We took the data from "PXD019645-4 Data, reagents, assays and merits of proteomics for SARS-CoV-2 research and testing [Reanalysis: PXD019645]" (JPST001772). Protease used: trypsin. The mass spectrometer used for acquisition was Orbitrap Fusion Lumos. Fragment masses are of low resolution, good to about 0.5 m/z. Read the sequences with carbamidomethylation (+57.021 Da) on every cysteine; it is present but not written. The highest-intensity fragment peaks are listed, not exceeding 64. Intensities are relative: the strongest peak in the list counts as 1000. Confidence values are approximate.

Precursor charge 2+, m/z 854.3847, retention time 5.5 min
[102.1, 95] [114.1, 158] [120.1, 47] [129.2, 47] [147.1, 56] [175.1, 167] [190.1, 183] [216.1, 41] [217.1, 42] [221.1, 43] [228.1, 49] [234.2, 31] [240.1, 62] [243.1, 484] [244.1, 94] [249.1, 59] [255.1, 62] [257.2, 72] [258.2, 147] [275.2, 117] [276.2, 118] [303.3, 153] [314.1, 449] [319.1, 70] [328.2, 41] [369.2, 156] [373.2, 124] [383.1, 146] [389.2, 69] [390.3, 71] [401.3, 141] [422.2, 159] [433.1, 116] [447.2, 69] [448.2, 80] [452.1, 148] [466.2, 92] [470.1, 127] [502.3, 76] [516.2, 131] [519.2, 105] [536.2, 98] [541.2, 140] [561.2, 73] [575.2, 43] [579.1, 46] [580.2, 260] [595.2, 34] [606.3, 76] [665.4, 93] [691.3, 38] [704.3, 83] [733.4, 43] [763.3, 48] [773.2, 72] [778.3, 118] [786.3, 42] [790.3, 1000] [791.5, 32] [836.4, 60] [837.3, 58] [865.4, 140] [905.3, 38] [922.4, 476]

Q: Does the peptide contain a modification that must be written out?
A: Yes, it is modified: acetylation on the N-terminus.

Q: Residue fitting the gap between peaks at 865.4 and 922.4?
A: Observed 57.0, residue mass 57.0, matched to glycine (G).

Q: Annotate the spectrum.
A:
- 114.1: b1
- 175.1: y1
- 243.1: b2
- 303.3: y2
- 314.1: b3
- 373.2: a4
- 383.1: b4-H2O
- 401.3: b4
- 470.1: b5-H2O
- 541.2: b6-H2O
- 561.2: y4
- 575.2: y10^2
- 704.3: y5-NH3
- 733.4: y14^2
- 778.3: y6
- 786.3: b8
- 865.4: y7
- 905.3: y8-NH3
- 922.4: y8

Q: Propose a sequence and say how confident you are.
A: (+42.01)-AEASSANLGSGCEEKR (firm)

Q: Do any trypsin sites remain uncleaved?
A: Uncut after K15; total 1.

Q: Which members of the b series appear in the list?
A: b1, b2, b3, b4 and b8.

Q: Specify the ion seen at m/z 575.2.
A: At m/z 575.2 the ion is y10^2, which denotes the last 10 residues (NLGSGCEEKR), charge 2+.

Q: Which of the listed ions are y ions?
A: y1, y2, y4, y6, y7, y8, y10 and y14.